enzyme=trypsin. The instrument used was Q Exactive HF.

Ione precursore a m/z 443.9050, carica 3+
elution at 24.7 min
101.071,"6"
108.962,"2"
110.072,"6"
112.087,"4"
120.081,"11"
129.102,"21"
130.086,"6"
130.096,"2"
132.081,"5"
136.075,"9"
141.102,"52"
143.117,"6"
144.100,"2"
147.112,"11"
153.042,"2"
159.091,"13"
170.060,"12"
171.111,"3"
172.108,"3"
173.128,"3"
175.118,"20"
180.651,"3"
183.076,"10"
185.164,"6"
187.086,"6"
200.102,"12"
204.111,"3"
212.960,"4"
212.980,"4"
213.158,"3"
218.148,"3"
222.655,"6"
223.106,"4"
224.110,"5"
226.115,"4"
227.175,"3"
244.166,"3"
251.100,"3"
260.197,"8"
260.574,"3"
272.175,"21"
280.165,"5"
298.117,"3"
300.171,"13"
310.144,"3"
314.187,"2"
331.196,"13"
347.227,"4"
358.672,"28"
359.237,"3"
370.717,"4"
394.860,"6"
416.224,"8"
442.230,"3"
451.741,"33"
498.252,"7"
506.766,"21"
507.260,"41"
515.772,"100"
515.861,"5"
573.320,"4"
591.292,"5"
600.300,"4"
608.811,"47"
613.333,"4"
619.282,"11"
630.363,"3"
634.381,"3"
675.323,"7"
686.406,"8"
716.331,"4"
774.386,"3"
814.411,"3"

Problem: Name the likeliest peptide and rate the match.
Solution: IWQASNGELRR, 99%

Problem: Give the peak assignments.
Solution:
y9(2+)	515.772
y10(2+)	608.811
y9-NH3(2+)	507.260
y8(2+)	451.741
a2	272.175
y9-H2O(2+)	506.766
y1	175.118
b2	300.171
imm. W	159.091
int(QA)	200.102
y7(2+)	416.224
y3(2+)	222.655
imm. Q	101.071
imm. R-NH3	112.087
y10-NH3(2+)	600.300
y5	630.363
y7-NH3	814.411
int(QA-CO)	172.108